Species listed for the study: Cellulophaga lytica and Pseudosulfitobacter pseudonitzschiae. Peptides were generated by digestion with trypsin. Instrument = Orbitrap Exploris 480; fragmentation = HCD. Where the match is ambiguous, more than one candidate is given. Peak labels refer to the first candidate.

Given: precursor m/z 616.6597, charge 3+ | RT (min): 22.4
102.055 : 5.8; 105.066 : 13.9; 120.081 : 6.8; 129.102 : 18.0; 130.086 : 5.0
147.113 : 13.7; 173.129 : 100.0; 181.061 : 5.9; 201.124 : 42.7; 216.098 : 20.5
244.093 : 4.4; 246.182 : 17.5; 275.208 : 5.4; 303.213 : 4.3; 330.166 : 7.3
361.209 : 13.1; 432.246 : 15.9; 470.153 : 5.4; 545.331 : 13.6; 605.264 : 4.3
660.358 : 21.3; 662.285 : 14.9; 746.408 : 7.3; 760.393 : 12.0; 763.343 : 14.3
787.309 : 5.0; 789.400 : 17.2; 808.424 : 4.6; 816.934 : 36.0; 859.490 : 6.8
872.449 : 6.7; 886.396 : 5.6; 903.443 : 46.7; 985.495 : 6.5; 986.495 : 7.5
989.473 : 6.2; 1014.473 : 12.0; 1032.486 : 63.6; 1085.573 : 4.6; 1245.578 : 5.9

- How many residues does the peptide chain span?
  15 residues in total.

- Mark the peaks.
  102.06: imm(E), 129.10: y1-H2O, 130.09: y1-NH3, 147.11: y1, 216.10: b2, 275.21: y2, 746.41: y6, 760.39: y12^2, 808.42: y13-NH3^2, 816.93: y13^2, 859.49: y7, 872.45: y14-NH3^2, 989.47: b8

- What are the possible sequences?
  SQLDRYPELENDIKK
Match probability: 0.90
Likely also present: SLENEDLADVK, 2+, precursor 616.81. Ions: 201.12: b2, 246.18: y2, 330.17: b3, 361.21: y3, 432.25: y4, 545.33: y5, 660.36: y6, 789.40: y7, 903.44: y8, 1032.49: y9